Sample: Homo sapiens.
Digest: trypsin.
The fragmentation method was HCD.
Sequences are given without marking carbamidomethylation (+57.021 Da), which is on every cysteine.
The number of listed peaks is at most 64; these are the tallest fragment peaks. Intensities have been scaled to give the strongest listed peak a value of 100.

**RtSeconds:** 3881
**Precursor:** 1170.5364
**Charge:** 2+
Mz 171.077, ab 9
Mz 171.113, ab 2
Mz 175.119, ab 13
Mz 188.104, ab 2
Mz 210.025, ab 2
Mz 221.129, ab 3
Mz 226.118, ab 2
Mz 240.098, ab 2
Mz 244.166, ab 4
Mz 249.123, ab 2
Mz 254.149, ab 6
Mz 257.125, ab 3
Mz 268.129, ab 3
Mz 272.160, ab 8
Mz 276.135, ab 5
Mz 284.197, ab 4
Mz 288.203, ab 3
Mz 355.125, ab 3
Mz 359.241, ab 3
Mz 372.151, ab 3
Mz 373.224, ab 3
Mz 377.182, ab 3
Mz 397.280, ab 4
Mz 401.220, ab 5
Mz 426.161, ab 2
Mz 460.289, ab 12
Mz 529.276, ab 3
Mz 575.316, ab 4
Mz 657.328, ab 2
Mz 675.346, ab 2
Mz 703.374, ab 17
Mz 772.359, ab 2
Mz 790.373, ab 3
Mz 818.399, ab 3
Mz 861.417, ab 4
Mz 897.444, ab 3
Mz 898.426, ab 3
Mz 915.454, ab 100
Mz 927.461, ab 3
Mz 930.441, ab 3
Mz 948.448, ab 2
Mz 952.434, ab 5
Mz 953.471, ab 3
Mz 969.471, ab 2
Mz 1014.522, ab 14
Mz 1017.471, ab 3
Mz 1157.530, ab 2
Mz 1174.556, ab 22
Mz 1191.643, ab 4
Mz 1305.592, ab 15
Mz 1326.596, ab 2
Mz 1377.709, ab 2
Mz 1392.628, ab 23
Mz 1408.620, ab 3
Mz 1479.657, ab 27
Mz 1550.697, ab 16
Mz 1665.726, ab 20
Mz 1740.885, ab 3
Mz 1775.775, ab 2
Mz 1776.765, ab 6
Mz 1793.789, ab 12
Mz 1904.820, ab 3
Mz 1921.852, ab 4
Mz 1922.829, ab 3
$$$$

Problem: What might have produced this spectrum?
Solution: GLTFQQN[+0.9840]ASSMCVPDQDTAIR
Confidence: 0.99

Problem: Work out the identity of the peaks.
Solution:
171.11,b2
175.12,y1
221.13,TF-CO internal
244.17,a3
249.12,TF internal
254.15,b3-H2O
257.13,QQ internal
272.16,b3
276.14,FQ internal
288.20,y2
359.24,y3
372.15,QQN[+0.9840] internal
377.18,TFQ internal
401.22,b4-H2O
460.29,y4
529.28,b5-H2O
575.32,y5
675.35,b6
703.37,y6
772.36,b7-H2O
790.37,b7
818.40,y7
861.42,b8
897.44,y8-H2O
898.43,y8-NH3
915.45,y8
930.44,b9-H2O
948.45,b9
1014.52,y9
1017.47,b10-H2O
1157.53,y10-NH3
1174.56,y10
1305.59,y11
1392.63,y12
1479.66,y13
1550.70,y14
1665.73,y15
1775.78,y16-H2O
1776.77,y16-NH3
1793.79,y16
1904.82,y17-NH3
1921.85,y17

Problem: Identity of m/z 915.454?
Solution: The identity of the m/z 915.454 peak is y8: the last 8 residues (PDQDTAIR), charge 1+.

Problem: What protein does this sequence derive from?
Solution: Immunoglobulin heavy constant mu (IGHM, P01871), residues 203 to 223; number of other genes with the same peptide: 1.

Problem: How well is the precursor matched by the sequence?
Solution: Error +2.6 ppm vs. calculated m/z 1170.5334.